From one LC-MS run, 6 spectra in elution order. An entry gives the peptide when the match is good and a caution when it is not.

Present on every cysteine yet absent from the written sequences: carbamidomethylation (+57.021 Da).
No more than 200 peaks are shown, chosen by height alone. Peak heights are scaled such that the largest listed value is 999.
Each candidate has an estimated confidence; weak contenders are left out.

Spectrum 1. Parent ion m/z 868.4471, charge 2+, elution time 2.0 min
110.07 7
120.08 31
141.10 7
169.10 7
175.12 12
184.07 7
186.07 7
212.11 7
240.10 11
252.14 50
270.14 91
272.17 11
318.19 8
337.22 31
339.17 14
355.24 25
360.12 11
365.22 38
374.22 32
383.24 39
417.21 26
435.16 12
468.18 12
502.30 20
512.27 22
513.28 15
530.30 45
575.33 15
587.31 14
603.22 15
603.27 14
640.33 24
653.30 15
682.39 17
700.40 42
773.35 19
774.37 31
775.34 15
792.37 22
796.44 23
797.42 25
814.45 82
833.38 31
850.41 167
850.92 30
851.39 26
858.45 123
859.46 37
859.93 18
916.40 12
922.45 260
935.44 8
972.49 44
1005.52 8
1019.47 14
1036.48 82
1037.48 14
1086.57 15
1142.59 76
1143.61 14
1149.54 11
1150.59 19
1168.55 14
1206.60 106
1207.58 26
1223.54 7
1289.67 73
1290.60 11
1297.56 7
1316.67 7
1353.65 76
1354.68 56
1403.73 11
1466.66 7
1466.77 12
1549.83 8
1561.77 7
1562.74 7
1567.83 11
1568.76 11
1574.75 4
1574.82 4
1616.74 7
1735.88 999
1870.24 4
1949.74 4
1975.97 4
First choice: PATIFGLNPGEAFM[Oxidation]VR
Reliability: 80%
Could also be: PATIFGLNP[Oxidation]GEAFMVR, probability 5%
Positional isomers that this scan does not fully resolve.
Matched peaks, taking the likeliest candidate:
120.08 immonium F
169.10 b2
252.14 b3-H2O
270.14 b3
355.24 a4
365.22 b4-H2O
383.24 b4
502.30 a5
530.30 b5
575.33 y5-CH4SO
587.31 b6
682.39 b7-H2O
700.40 b7
796.44 b8-H2O
797.42 b8-NH3
814.45 b8
858.45 y8-CH4SO
859.46 y8-CH4SO isotope
859.93 p-NH3++
922.45 y8
972.49 y9-CH4SO
1019.47 y9-NH3
1036.48 y9
1037.48 y9 isotope
1142.59 y11-CH4SO
1143.61 y11-CH4SO isotope
1150.59 b12-H2O
1206.60 y11
1353.65 y12
1466.77 y13
1561.77 b15
1735.88 p

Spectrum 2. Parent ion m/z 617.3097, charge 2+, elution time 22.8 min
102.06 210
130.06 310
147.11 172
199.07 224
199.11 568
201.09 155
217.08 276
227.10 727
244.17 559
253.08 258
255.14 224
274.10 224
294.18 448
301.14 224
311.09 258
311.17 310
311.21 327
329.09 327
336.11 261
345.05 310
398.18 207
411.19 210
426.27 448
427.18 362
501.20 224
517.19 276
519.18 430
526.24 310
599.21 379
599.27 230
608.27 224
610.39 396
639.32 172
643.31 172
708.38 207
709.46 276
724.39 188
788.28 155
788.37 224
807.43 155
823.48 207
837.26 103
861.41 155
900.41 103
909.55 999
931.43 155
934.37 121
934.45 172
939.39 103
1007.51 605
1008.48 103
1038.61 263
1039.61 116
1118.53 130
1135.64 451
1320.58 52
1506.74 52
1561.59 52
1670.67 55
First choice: PEAEVIALS[Phospho]PK
Reliability: 99%
PTMs: phosphorylation on S9
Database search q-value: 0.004
Termini: one end was not made by the enzyme
Matched peaks:
147.11 y1
199.11 a2
227.10 b2
244.17 y2
426.27 y4-H3PO4
427.18 b4
526.24 b5
610.39 y6-H3PO4
639.32 b6
708.38 y6
709.46 y7-H3PO4
807.43 y7
909.55 y9-H3PO4
1007.51 y9
1118.53 y10-H2O

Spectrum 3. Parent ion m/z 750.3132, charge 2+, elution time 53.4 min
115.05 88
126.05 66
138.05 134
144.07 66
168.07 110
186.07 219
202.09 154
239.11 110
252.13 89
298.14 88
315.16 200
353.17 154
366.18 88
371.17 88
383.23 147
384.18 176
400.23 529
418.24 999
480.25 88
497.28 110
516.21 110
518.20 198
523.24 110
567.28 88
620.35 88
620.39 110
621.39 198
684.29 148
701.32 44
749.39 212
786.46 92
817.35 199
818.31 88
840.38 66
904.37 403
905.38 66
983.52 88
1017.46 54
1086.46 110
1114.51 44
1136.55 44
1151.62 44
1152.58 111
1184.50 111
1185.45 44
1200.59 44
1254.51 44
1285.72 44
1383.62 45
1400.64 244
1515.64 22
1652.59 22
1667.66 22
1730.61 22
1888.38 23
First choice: NSLS[Phospho]LSDALM[Oxidation]HTN at M+1
Reliability: 70%
Could also be: anything else, probability 30%
Matched peaks:
298.14 b3-NH3
371.17 y3
384.18 b4-H3PO4
518.20 y4
817.35 y7
840.38 y8-CH4SO
904.37 y8
905.38 y8 isotope
1017.46 y9

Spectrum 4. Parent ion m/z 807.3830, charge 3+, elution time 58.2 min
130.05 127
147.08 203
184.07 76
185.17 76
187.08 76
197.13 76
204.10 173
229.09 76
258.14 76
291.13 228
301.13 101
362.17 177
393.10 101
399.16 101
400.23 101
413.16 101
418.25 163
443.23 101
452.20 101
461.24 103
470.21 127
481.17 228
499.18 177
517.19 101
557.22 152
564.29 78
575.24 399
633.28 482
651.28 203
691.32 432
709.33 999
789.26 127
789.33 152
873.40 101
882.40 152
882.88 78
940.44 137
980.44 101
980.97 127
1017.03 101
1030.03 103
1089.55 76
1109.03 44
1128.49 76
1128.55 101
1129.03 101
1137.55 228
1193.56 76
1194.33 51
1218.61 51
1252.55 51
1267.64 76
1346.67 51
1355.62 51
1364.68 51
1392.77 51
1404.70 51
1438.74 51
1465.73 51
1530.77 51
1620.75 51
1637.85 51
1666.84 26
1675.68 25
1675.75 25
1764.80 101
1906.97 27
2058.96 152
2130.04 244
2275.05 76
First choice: S[Phospho]GSGGAAWQRPGVLNSSAPVVASGQ
Reliability: 40%
Could also be: SGS[Phospho]GGAAWQRPGVLNSSAPVVASGQ, probability 35%; SGSGGAAWQRPGVLNSS[Phospho]APVVASGQ, probability 5%; anything else, probability 20%
Positional isomers that this scan does not fully resolve.
Matched peaks, taking the likeliest candidate:
130.05 y1-NH3
147.08 y1
187.08 y2-NH3
204.10 y2
291.13 y3
362.17 y4
399.16 b6-H3PO4
443.23 y5-H2O
461.24 y5
470.21 b7-H3PO4
873.40 b18-H2O++
882.40 b18++
940.44 b10-H3PO4
980.44 b20++
1089.55 y23-H2O++
1109.03 b23++
1128.55 b24-H2O++
1129.03 b24-NH3++
1137.55 b24++
1193.56 b13-H3PO4
1675.75 b17-NH3
1906.97 y19-NH3
2058.96 b21
2130.04 b22

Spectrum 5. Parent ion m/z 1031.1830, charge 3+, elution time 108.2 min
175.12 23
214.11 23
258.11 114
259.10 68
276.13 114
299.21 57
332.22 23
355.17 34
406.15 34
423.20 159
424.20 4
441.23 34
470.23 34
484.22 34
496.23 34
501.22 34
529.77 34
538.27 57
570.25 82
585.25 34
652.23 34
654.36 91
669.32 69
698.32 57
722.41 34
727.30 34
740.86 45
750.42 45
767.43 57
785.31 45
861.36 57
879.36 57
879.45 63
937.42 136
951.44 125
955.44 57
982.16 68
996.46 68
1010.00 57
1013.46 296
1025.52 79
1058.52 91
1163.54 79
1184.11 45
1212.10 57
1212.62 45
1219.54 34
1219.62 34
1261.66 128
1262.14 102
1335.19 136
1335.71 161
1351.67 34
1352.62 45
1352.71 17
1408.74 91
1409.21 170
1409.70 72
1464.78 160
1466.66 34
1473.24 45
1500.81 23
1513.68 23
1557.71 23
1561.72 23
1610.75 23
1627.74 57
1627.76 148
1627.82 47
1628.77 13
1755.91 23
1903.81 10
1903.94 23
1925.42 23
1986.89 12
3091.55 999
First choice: VGGINNVLPDKEDIPEQEQHPLVFFQE
Reliability: 90%
PTMs: none
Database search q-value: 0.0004
Termini: one end was not made by the enzyme
Matched peaks:
258.11 y2-H2O
406.15 y3-NH3
423.20 y3
424.20 y3 isotope
470.23 internal PDKE
538.27 b6-NH3
570.25 y4
585.25 internal PDKED
654.36 b7
669.32 y5
750.42 b8-NH3
767.43 b8
879.45 y7
1025.52 p-NH3+++
1212.10 b22++
1219.62 y20++
1261.66 b23++
1335.19 b24++
1351.67 b13
1408.74 b25++
1464.78 b14
1513.68 y12-NH3
1610.75 y13-NH3
1627.76 y13
1628.77 y13 isotope
3091.55 p

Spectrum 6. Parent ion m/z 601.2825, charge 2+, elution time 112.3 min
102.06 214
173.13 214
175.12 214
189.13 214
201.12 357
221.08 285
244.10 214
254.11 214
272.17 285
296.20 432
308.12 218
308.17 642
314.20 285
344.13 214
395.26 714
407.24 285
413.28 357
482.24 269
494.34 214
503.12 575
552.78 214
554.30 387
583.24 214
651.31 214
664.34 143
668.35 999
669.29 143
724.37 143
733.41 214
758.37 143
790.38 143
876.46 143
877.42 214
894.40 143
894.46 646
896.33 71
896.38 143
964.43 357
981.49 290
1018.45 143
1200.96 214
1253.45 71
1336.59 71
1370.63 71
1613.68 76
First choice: AVHVFNPESSD
Reliability: 90%
PTMs: none
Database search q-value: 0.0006
Termini: one end was not made by the enzyme
Matched peaks:
102.06 immonium E
221.08 y2
308.12 y3
308.17 b3
407.24 b4
482.24 b9-H2O++
554.30 b5
668.35 b6
877.42 b8-NH3
894.40 y8
894.46 b8
964.43 b9-NH3
981.49 b9

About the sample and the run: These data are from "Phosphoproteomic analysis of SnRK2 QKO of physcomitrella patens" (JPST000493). Conditions of this sample: organism: Physcomitrella patens. The digesting enzyme was trypsin. Which instrument? TripleTOF 5600.